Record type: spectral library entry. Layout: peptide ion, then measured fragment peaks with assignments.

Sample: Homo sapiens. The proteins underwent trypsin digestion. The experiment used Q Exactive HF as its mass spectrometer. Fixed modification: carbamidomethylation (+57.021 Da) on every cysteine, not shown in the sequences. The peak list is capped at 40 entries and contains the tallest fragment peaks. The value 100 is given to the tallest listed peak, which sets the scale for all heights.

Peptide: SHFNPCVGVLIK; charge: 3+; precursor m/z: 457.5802
147.1127 53.76 <y1>
157.0967 13.40
158.0926 19.97
175.1181 75.39
201.1224 14.01
209.5721 19.06
212.1022 15.53
225.0975 77.10 <b2>
227.1739 16.60
233.1627 18.23
248.0685 30.47
253.0918 37.62
253.1656 32.96
256.1666 17.31 <int VGV>
260.1969 34.35 <y2>
270.1825 53.17 <int GVL>
271.1771 19.62
288.2020 16.48
292.1335 37.89 <b5^2+>
300.6486 14.29
312.1537 14.55
320.1229 26.05
341.1463 17.88
372.1677 48.22 <b3>
373.2801 18.62 <y3>
401.2835 13.87
411.1332 23.19
414.2467 13.71
425.2495 41.75
472.2123 17.68
484.3244 27.42
486.2073 100.00 <b4>
529.3691 44.38 <y5>
597.4000 66.11
598.4196 18.90
628.4299 25.10
654.3130 17.37
712.4261 72.27
713.4514 32.81
849.4968 14.47
Chance of being right: 99%

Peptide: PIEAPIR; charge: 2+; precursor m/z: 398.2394
141.1015 1.46 <int AP-28>
158.0925 1.57 <y1-17>
169.0964 2.49 <int AP>
175.1202 22.07 <y1>
183.1492 100.00 <a2>
201.0855 1.92 <int EA>
204.6646 1.82
209.1655 1.79
210.1494 18.07
211.1434 20.84 <b2>
218.6627 3.93
227.1774 3.25
243.1318 2.49 <int IE>
255.1704 3.33
271.1769 2.34 <y2-17>
272.1959 1.60
280.1255 1.57
282.1900 1.48
304.2617 1.36
325.2239 2.26
326.2778 1.90
336.2289 1.39
337.2114 5.85
340.1877 3.02 <b3>
354.2395 4.69
368.2299 26.95 <y3-17>
382.2313 2.40
383.2278 1.26 <a4>
385.2568 13.90 <y3>
411.2224 2.09 <b4>
436.3116 1.72
439.2710 4.12 <y4-17>
456.2924 45.48 <y4>
567.3217 11.57 <y5-18>
567.4202 1.92
570.4206 3.23
585.3298 83.89 <y5>
698.4260 40.80 <y6>
699.4194 14.99
700.4110 1.89
Chance of being right: 98%